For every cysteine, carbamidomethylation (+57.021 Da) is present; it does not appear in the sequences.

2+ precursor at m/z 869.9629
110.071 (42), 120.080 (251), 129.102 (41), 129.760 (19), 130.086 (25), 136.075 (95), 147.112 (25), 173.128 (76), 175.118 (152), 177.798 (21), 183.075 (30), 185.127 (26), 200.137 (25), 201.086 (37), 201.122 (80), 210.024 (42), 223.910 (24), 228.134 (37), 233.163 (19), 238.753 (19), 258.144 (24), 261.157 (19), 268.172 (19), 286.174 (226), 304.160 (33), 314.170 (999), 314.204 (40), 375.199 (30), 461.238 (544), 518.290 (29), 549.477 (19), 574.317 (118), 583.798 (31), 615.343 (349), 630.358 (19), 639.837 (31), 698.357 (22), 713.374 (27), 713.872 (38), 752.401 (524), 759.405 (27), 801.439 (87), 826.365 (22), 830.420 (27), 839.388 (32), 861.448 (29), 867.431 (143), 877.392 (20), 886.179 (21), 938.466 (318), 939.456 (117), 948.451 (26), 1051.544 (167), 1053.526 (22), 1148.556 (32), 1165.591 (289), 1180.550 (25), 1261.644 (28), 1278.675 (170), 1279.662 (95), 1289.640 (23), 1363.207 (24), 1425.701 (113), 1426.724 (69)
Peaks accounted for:
175.118 → y1 +R
304.160 → y2 +E
518.290 → y4 +TI
615.343 → y5 +P
752.401 → y6 +H
867.431 → y7 +D
938.466 → y8 +A
1051.544 → y9 +L
1165.591 → y10 +N
1278.675 → y11 +L
639.837 → y11^2+
713.374 → y12^2+ +F
201.086 → b2 +(fo)-TA
314.170 → b3 +L
461.238 → b4 +F
574.317 → b5 +L
801.439 → b7 +NL
1148.556 → y10-17
1261.644 → y11-17
183.075 → b2-18
286.174 → a3
861.448 → parent-17^2+
185.127 → int AL
200.137 → int LN-28
228.134 → int LN
233.163 → int LF-28
261.157 → int LF
375.199 → int FLN
110.071 → imm(H)
120.080 → imm(F)
713.872 → y12^2+ 13C
Putative IDs: {"(fo)-TALFLNLADHPTIER": "90%"}
Modified residues: formylation on the N-terminus
Chemical formula: C78H123N21O24
Calculated monoisotopic mass: 1737.9050 Da
Matched intensity: 79%
Backbone bonds with an ion: 12 of 14
Measured neutral mass: 1737.911 Da
Residues the ladder does not order: T1-A2, T12-I13

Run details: The study covers Dictyostelium discoideum and Salmonella enterica subsp. enterica serovar Typhimurium str. 14028S. Vacuole-enriched fractions run on NuPAGE 4-12% gel, each lane cut into 10 slices, reduced, alkylated, in-gel trypsin digestion, C18 desalting; nano-LC (EASY-nLC 1000, 15 cm C18, 30 min gradient) on Q Exactive Plus, DDA top-10 HCD. Sample conditions: fraction: gel slice 5. Proteins were subjected to digestion with trypsin. Fragmentation type: HCD.